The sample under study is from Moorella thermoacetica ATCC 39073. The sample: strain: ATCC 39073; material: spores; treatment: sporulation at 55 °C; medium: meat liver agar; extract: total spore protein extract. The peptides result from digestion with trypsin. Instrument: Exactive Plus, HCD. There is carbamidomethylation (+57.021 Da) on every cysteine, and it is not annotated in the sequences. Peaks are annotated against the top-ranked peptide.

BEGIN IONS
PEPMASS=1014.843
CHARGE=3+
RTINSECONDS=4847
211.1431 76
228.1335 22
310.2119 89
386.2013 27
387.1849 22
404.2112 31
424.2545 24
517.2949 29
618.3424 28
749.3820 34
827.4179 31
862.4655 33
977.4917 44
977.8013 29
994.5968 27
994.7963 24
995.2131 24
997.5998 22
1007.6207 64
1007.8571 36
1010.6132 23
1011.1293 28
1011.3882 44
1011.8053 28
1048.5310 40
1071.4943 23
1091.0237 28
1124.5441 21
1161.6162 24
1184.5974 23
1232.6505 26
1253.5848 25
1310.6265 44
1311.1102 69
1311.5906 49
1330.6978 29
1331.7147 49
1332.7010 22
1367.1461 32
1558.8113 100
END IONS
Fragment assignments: {"404.2112": "y3 +QEK", "517.2949": "y4 +I", "618.3424": "y5 +T", "749.3820": "y6 +M", "862.4655": "y7 +I", "977.4917": "y8 +D", "1048.5310": "y9 +A", "1161.6162": "y10 +L", "1232.6505": "y11 +A", "1558.8113": "y14 +PTQ", "1253.5848": "y21^2", "1367.1461": "y23^2 +IN", "211.1431": "b2 +IP", "310.2119": "b3 +V", "1071.4943": "b9", "1091.0237": "b19^2", "386.2013": "y3-H2O", "387.1849": "y3-NH3", "228.1335": "int(IN)", "424.2545": "int(PVIN)"}
Putative peptide: IPVINMQCDLYHPTQALADIMTIQEK (0.99)
Chemical formula: C133H216N34O41S3 | Calculated mass: 3041.5024 Da | Cleavages seen: 14 of 25 | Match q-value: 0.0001 | Protein match: Ornithine carbamoyltransferase (Moth_1996, Q2RGZ7) | Protein positions: 128-153 | Observed mass: 3041.507 Da | Order not fixed by the main ion series: I1-P2, I4-N5, M6-D9, L10-H12, P13-Q15, Q24-K26